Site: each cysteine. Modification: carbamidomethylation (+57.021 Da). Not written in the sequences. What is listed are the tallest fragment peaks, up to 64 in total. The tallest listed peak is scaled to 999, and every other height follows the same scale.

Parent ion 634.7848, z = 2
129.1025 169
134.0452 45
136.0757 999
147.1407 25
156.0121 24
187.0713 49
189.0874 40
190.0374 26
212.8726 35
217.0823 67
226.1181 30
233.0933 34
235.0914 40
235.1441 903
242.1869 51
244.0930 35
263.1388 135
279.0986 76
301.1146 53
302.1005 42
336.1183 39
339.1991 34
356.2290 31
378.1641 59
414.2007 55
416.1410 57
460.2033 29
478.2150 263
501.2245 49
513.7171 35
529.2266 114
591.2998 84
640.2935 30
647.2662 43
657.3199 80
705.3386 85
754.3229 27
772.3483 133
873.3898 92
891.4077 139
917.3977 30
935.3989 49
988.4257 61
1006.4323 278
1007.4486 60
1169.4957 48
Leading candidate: VYDGENLKDTD
Assignment confidence: confident
Elemental formula: C53H81N13O23; Monoisotopic mass: 1267.5568 Da; Mass error: -1.4 ppm; Explained intensity: 78%; Measured neutral mass: 1267.555 Da; Termini: one end was not made by the enzyme; Residues the ladder does not order: G4-E5, K8-D9
Fragment ions:
129.1025 169 ?
134.0452 45 y1
136.0757 999 imm(Y)
147.1407 25 ?
156.0121 24 ?
187.0713 49 internal-GE
189.0874 40 ?
190.0374 26 ?
212.8726 35 ?
217.0823 67 y2-H2O
226.1181 30 ?
233.0933 34 ?
235.0914 40 y2
235.1441 903 a2
242.1869 51 internal-LK
244.0930 35 internal-EN
263.1388 135 b2
279.0986 76 internal-YD
301.1146 53 internal-GEN
302.1005 42 internal-DGE
336.1183 39 internal-YDG
339.1991 34 ?
356.2290 31 internal-NLK
378.1641 59 b3
414.2007 55 internal-GENL
416.1410 57 internal-DGEN
460.2033 29 y4-H2O
478.2150 263 y4
501.2245 49 ?
513.7171 35 ?
529.2266 114 ?
591.2998 84 y5
640.2935 30 ?
647.2662 43 ?
657.3199 80 ?
705.3386 85 y6
754.3229 27 ?
772.3483 133 ?
873.3898 92 y8-H2O
891.4077 139 y8
917.3977 30 ?
935.3989 49 ?
988.4257 61 y9-H2O
1006.4323 278 y9
1007.4486 60 ?
1169.4957 48 y10

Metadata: Protein cleavage by trypsin.